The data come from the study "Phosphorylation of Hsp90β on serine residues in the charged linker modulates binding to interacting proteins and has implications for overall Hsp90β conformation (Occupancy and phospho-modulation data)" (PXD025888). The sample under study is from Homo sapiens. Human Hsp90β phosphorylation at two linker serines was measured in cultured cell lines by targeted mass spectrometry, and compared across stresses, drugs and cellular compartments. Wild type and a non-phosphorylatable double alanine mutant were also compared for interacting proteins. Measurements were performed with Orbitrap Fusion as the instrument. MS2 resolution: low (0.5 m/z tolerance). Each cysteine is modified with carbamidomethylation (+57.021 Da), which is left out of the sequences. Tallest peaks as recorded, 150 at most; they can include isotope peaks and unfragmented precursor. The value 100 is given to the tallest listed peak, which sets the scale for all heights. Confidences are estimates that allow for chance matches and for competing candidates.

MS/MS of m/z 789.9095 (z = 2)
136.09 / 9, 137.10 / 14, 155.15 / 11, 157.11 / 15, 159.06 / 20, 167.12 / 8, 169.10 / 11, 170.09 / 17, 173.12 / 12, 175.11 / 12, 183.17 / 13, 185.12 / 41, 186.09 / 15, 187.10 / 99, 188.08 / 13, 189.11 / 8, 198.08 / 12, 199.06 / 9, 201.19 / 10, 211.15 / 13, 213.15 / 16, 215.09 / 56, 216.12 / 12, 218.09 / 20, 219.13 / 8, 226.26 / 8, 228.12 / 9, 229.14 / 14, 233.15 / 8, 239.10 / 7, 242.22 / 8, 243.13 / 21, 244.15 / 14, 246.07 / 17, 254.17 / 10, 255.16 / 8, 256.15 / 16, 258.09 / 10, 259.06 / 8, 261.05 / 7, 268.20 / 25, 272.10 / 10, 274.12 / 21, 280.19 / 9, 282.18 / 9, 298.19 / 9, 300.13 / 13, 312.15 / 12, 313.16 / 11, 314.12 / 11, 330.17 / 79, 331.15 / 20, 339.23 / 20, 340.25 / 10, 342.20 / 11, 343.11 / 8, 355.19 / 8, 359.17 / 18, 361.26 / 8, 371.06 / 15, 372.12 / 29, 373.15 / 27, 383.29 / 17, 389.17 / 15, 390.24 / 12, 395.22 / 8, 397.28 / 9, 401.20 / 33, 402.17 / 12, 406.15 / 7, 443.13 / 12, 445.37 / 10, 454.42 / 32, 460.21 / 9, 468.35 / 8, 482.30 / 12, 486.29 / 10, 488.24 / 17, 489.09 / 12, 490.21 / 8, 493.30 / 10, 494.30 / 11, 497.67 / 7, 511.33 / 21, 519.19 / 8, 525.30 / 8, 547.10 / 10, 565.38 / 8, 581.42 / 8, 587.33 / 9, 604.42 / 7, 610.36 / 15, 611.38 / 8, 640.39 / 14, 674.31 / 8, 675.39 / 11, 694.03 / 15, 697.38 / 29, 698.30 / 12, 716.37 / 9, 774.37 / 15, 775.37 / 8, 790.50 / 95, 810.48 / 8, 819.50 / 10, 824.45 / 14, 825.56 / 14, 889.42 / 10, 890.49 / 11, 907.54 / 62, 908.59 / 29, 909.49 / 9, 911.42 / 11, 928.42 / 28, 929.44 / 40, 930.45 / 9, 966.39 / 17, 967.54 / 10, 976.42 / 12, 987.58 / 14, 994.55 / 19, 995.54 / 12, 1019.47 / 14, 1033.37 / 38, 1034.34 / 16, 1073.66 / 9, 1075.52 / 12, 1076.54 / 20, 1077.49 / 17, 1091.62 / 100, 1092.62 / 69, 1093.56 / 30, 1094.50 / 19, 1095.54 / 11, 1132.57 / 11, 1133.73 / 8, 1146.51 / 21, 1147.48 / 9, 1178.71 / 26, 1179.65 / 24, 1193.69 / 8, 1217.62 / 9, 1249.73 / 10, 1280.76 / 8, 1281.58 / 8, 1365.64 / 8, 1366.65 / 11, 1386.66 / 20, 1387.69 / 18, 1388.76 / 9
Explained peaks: 137.10 is y1-18 | 155.15 is y1 | 187.10 is a2 | 215.09 is b2 | 268.20 is y2 | 312.15 is b3-18 | 330.17 is b3 | 383.29 is y3 | 401.20 is b4 | 402.17 is b4 M+1 | 454.42 is y8^2 | 460.21 is a5 | 488.24 is b5 | 493.30 is y4-18 | 494.30 is y4-17 | 497.67 is y9^2 | 511.33 is y4 | 610.36 is y5 | 697.38 is y6 | 698.30 is y6 M+1 | 810.48 is y7 | 890.49 is y8-17 | 907.54 is y8 | 908.59 is y8 M+1 | 994.55 is y9 | 995.54 is y9 M+1 | 1073.66 is y10-18 | 1091.62 is y10 | 1092.62 is y10 M+1 | 1178.71 is y11 | 1179.65 is y11 M+1 | 1249.73 is y12
Top candidate: DVDASPSPLSVQDLK[+8.0142] (prob. 99%)
Modifications: a heavy SILAC label on K15; Chemical formula: C61[13C]6H111N15[15N]2O26; Calculated monoisotopic mass: 1577.8028 Da; Protein match: SURP and G-patch domain-containing protein 1 (SUGP1, Q8IWZ8)